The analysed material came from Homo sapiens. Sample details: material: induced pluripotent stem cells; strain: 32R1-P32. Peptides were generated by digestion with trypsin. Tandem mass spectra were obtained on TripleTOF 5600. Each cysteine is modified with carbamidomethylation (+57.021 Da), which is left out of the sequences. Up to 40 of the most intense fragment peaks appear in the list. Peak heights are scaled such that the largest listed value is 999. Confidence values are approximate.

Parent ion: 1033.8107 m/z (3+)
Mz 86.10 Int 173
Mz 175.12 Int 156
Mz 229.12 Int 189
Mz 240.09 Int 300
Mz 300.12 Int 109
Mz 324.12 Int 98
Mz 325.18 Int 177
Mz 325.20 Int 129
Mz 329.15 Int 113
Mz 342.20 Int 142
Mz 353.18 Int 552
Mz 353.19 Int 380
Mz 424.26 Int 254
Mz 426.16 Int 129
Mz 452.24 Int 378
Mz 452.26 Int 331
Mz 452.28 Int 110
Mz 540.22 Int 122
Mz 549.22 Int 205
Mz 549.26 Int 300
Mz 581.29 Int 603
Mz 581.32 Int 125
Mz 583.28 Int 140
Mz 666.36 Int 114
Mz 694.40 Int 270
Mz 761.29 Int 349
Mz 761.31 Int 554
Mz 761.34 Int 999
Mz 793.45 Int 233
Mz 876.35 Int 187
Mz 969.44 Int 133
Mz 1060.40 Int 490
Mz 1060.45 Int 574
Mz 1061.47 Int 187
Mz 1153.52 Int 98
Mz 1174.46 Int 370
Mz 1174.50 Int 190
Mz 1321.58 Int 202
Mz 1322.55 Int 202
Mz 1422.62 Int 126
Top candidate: (pyro)-QQLVELVAEQADLEQTFNPSDPDCVDR
P(correct): 0.90
Formula: C131H203N35O50S
Calculated mass: 3098.4139 Da
Mass error: -1.2 ppm
Cleavages seen: 10 of 26
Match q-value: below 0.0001
Protein: Apoptosis inhibitor 5 (API5, Q9BZZ5)
Protein's organism: Homo sapiens
Measured neutral mass: 3098.410 Da
Annotation: 86.10 L/I immonium | 175.12 y1 | 240.09 b2 | 342.20 internal LVE | 353.18 b3 | 452.26 b4 | 581.29 b5 | 761.31 y6 | 793.45 b7 | 876.35 y7 | 1060.45 y9 | 1174.46 y10